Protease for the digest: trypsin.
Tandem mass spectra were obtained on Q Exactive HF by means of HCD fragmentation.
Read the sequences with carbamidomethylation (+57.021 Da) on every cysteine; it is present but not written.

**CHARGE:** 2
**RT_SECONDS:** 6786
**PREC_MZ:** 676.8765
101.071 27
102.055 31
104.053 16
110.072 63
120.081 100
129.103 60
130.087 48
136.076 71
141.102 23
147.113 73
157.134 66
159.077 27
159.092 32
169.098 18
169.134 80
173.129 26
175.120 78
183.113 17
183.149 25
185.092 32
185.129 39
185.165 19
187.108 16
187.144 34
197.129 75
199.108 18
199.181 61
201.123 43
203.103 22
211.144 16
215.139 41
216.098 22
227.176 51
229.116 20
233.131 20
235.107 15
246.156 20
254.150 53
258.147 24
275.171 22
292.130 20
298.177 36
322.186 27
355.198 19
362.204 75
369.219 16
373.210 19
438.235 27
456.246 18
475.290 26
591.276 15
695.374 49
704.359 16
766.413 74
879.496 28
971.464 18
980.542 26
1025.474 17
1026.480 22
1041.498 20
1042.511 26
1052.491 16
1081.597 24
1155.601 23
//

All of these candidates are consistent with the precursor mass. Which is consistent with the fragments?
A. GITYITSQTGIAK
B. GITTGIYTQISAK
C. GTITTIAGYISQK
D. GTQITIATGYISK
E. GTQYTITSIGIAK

C - GTITTIAGYISQK.

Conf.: 0.99
Peak labels: 362.204: y3 | 766.413: y7 | 147.113: y1 | 136.076: immonium Y | 129.103: y1-H2O | 254.150: b3-H2O | 695.374: y6 | 130.087: y1-NH3 | 879.496: y8 | 101.071: immonium Q | 159.077: b2 | 980.542: y9 | 475.290: y4 | 258.147: y2-NH3 | 1081.597: y10 | 275.171: y2 | 292.130: internal AGY | 373.210: b4 | 355.198: b4-H2O | 456.246: b5-H2O